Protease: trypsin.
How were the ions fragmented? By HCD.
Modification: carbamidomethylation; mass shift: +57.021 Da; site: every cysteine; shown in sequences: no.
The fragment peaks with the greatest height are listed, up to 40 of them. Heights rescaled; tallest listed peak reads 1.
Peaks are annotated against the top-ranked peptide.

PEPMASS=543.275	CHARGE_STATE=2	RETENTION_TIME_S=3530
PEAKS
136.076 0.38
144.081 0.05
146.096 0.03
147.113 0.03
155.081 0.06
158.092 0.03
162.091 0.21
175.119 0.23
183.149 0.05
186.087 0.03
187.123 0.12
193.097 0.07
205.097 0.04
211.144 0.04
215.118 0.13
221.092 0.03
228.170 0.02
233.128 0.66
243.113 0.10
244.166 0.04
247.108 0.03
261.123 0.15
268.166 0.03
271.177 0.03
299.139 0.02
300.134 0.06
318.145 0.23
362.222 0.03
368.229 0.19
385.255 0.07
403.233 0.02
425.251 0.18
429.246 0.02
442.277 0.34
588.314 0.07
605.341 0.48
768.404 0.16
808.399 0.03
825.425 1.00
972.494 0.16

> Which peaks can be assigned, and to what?
y1: 175.119
y3: 385.255
y4: 442.277
y5: 605.341
y6: 768.404
y7: 825.425
y8: 972.494
b2: 261.123
b3: 318.145
y1-NH3: 158.092
y2-NH3: 271.177
y3-NH3: 368.229
y4-NH3: 425.251
y5-NH3: 588.314
y7-NH3: 808.399
b2-H2O: 243.113
b3-H2O: 300.134
a2: 233.128
int GP: 155.081
int PL-CO: 183.149
int GY-CO: 193.097
int FG: 205.097
int PL: 211.144
int GY: 221.092
int GPL: 268.166
Imm-Y: 136.076

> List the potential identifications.
[Acetyl]-AFGYYGPLR (confidence 0.99)

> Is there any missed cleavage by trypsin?
None present.

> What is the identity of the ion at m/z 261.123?
The ion b2 accounts for m/z 261.123: the first 2 residues (AF), charge 1+.

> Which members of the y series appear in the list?
y1, y3, y4, y5, y6, y7 and y8.

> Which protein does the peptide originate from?
Serine/arginine-rich splicing factor 3 (SRSF3, P84103), residues 29 to 37.